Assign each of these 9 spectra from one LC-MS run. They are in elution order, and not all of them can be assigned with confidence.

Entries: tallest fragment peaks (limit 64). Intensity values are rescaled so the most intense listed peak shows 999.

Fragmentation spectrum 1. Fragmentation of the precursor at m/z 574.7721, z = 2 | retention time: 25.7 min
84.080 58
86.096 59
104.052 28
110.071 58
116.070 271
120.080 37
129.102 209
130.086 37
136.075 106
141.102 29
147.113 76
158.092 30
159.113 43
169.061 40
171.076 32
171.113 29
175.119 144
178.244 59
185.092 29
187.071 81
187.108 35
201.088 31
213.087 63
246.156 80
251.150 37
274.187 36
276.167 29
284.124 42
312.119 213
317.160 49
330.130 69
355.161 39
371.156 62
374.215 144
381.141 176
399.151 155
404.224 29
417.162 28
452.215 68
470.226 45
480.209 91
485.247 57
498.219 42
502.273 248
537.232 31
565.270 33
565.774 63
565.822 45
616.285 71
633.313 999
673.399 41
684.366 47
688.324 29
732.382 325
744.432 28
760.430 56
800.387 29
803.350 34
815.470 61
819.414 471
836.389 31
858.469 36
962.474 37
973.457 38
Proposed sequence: EGE[Methyl]SVMQQAR
Estimated confidence: 90%
Identified fragments: y5 633.313; y7 819.414; y6 732.382; y4 502.273; b3-H2O 312.119; b4-H2O 399.151; y1 175.119; y3 374.215; b2 187.071; y2 246.156; y5-NH3 616.285; b3 330.130; y4-NH3 485.247; y5(2+) 317.160; int. SV-CO 159.113; b5-H2O 498.219; b2-H2O 169.061; y8 962.474; int. SV 187.108; int. GE[Methyl] 201.088; y1-NH3 158.092; Imm-M 104.052; b4 417.162

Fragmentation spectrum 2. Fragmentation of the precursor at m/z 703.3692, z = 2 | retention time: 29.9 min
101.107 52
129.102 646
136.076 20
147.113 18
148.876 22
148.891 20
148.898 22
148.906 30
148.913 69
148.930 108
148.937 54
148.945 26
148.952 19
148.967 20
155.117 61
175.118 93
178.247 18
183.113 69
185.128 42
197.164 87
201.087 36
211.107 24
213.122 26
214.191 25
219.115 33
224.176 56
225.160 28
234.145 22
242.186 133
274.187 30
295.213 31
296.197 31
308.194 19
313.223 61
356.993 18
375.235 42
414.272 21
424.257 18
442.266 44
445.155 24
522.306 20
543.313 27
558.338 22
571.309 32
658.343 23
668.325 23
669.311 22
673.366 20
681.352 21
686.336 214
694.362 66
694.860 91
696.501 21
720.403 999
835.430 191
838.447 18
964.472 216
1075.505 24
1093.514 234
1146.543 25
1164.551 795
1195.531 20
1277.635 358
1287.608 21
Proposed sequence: KLAEEDPTFTVR
Estimated confidence: 99%
Identified fragments: y6 720.403; y10 1164.551; y11 1277.635; y9 1093.514; y8 964.472; b6 686.336; y7 835.430; b2 242.186; y1 175.118; precursor-NH3(2+) 694.860; precursor-H2O(2+) 694.362; b3 313.223; b2-H2O 224.176; a1 101.107; b4 442.266; y3 375.235; int. LA 185.128; int. AE 201.087; b5 571.309; b3-H2O 295.213; b3-NH3 296.197; y2 274.187; b2-NH3 225.160; a5 543.313; y10-H2O 1146.543; a2 214.191; y9-H2O 1075.505; int. AEED 445.155; b6-H2O 668.325; a6 658.343; b6-NH3 669.311; a4 414.272; y4 522.306; b4-H2O 424.257

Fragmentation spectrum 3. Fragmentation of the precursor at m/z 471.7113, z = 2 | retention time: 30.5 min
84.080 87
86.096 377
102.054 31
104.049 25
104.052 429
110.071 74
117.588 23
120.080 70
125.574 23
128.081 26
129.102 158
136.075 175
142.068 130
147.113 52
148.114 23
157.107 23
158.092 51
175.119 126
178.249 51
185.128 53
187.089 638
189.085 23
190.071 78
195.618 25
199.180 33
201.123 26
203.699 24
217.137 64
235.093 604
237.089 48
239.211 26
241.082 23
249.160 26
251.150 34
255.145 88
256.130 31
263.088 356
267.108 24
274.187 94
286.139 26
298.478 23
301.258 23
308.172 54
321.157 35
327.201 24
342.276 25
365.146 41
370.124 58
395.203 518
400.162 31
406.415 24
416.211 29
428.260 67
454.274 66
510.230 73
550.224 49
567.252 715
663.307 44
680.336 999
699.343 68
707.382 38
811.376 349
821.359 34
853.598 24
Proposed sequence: MMIGN[Deamidated]GYR
Estimated confidence: 99%
Identified fragments: y6 680.336; y5 567.252; a2 235.093; y3 395.203; Imm-M 104.052; Imm-L/I 86.096; b2 263.088; y7 811.376; Imm-Y 136.075; y1 175.119; y4 510.230; y1-NH3 158.092; y5-NH3 550.224; y6-NH3 663.307; y2-NH3 321.157; int. IGN[Deamidated] 286.139; y1-H2O 157.107

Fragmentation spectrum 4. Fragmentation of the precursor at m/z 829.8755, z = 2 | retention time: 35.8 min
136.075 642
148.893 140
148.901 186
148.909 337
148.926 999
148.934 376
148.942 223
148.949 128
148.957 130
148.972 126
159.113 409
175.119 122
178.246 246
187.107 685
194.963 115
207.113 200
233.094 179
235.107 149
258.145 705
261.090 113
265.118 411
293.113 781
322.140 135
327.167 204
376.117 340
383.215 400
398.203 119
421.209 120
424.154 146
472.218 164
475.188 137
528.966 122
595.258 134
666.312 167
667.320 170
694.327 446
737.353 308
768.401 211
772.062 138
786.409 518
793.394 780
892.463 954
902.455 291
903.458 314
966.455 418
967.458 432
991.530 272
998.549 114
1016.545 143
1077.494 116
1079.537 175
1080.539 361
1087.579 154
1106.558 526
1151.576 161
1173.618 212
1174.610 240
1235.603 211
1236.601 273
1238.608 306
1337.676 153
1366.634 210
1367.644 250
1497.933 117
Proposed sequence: YEMEDVVVVD[Dehydrated]DHAR
Estimated confidence: 45%
Also possible: YEMEDVVVVDD[Dehydrated]HAR (45%)
Same sequence; the site is what is uncertain.
Identified fragments (top candidate): y8 892.463; b2 293.113; y7 793.394; Imm-Y 136.075; y10 1106.558; y6 694.327; a2 265.118; y3 383.215; int. MED 376.117; y11 M+1 1236.601; y9 991.530; y12 M+1 1367.644; y11 1235.603; y12 1366.634; b3 424.154; int. MEDV 475.188; y5 595.258; y1 175.119

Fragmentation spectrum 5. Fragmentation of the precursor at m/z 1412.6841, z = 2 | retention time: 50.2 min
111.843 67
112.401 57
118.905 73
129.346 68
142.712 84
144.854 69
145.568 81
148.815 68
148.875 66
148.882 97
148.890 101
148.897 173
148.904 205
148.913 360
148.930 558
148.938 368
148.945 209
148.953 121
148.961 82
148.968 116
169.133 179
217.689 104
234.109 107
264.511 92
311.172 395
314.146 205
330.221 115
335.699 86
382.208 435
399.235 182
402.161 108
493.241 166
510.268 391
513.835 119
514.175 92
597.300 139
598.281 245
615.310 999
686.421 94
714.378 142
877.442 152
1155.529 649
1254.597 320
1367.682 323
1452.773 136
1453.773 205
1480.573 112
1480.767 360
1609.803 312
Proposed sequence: IITDYRDYDVLIEGNTDNVPVNAQS
Estimated confidence: 90%
Identified fragments: y6 615.310; b9 1155.529; int. PVNA 382.208; int. NVP 311.172; int. PVNAQ 510.268; b12 1480.767; b11 1367.682; b10 1254.597; b13 1609.803; y6-NH3 598.281; int. NAQ 314.146; a12 M+1 1453.773; b7 877.442; y7 714.378; y6-H2O 597.300; a12 1452.773; y4-NH3 402.161; y2 234.109

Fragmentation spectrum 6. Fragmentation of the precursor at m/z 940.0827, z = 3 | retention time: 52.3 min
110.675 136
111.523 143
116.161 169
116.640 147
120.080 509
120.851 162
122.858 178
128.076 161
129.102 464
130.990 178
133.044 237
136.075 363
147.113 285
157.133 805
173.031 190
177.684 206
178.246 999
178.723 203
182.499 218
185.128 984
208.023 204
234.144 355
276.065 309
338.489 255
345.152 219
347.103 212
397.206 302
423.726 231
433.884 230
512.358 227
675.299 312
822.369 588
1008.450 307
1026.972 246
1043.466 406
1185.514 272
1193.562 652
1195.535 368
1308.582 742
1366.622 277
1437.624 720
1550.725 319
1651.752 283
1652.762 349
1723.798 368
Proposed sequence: IAMDC[Carbamidomethyl]AASEFATLEN[Deamidated]GKWFYDYSK
Estimated confidence: 99%
Identified fragments: b2 185.128; a2 157.133; y10 1308.582; y11 1437.624; y9 1193.562; y6 822.369; Imm-F 120.080; y1-H2O 129.102; y17(2+) 1043.466; Imm-Y 136.075; y2 234.144; y13 M+1 1652.762; y12 1550.725; y5 675.299; int. DC[Carbamidomethyl] 276.065; y7 1008.450; y3 397.206; y1 147.113; y13 1651.752; y20-H2O(2+) 1185.514; Imm-C(cam) 133.044; int. DC[Carbamidomethyl]A 347.103

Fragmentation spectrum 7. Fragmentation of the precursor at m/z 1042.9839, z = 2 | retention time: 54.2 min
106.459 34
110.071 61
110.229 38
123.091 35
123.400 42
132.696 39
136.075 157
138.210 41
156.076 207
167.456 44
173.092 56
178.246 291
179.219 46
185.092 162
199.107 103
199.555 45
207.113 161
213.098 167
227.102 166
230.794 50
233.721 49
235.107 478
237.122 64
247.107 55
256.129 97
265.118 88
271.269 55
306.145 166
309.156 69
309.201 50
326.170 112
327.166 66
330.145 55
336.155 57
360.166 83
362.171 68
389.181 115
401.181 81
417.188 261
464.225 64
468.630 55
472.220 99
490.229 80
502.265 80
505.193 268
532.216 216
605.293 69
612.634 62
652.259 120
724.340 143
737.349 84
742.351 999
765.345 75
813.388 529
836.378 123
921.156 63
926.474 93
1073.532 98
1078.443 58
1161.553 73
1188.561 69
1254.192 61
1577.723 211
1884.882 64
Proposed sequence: YAATTPEYDFIAPIDGFGH
Estimated confidence: 99%
Identified fragments: y7 742.351; y8 813.388; b2 235.107; int. PEYD 505.193; y4 417.188; y5 532.216; y14 1577.723; y1 156.076; y2 213.098; b3 306.145; int. PE 227.102; a2 207.113; Imm-Y 136.075; y7-H2O 724.340; int. PEYDF 652.259; b4-H2O 389.181; int. PID 326.170; int. TP 199.107; y10 1073.532; y9 926.474; y3 360.166; b5-H2O 490.229; int. PEYDFI 765.345; b6 605.293; y11 1188.561; Imm-H 110.071; int. AT 173.092

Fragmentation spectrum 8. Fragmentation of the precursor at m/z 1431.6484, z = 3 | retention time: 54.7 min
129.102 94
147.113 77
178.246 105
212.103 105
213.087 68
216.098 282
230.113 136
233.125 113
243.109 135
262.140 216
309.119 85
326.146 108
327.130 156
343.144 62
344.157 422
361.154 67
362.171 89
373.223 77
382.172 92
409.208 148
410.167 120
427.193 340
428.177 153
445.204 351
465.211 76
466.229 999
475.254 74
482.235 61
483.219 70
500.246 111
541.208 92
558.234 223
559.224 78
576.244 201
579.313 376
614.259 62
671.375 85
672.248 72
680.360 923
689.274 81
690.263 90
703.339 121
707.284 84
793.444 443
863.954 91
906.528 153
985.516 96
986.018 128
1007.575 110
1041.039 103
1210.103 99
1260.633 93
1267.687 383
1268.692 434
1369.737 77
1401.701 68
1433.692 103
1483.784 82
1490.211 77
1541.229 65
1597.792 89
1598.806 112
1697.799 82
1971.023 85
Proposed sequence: TNQTMMQDDFTNAQM[Oxidation]TGFDQPFKDNTPYTIITIGFDK as its M+2 isotope
Estimated confidence: 90%
Identified fragments: y4 466.229; y6 680.360; y7 793.444; y11 M+1 1268.692; b3 344.157; y11 1267.687; y5 579.313; b4 445.204; b4-H2O 427.193; b2 216.098; b5-H2O 558.234; y2 262.140; b5 576.244; b3-NH3 327.130; y8 906.528; b4-NH3 428.177; y3 409.208; int. QT 230.113; int. NQ 243.109; y17(2+) M+1 986.018; int. PFKDNT 703.339; y9 1007.575; b3-H2O 326.146; int. QT-H2O 212.103; y18-NH3(2+) 1041.039; y17(2+) 985.516; y1-H2O 129.102; b6-NH3 690.263; int. TPY 362.171; b6 707.284; b6-H2O 689.274; y1 147.113; int. PFK 373.223; int. PYTI 475.254; int. QTM 361.154; int. QTM-H2O 343.144

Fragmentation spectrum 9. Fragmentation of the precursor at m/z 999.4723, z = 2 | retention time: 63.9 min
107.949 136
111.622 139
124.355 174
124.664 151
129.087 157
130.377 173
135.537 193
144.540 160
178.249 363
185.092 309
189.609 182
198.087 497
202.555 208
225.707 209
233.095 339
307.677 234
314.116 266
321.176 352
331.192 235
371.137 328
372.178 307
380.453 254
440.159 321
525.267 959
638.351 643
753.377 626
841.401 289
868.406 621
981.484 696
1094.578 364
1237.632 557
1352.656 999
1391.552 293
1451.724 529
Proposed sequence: EMAGSAVDE[Methyl]LLDDLGFSSK
Estimated confidence: 90%
Identified fragments: y12 1352.656; y5 525.267; y9 981.484; y6 638.351; y7 753.377; y8 868.406; y11 1237.632; y13 1451.724; y10 1094.578; y3 321.176; a2 233.095; b4-H2O 371.137; int. DE[Methyl]L 372.178; b3-H2O 314.116

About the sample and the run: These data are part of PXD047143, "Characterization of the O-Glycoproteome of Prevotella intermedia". Taxon: Prevotella intermedia ATCC 25611 = DSM 20706. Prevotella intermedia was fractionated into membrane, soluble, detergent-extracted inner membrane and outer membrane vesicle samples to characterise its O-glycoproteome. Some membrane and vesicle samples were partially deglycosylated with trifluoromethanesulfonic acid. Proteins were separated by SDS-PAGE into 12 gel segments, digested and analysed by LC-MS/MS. Conditions of this sample: strain: ATCC 25611. Protease: trypsin. The instrument in this experiment was Orbitrap Fusion Lumos.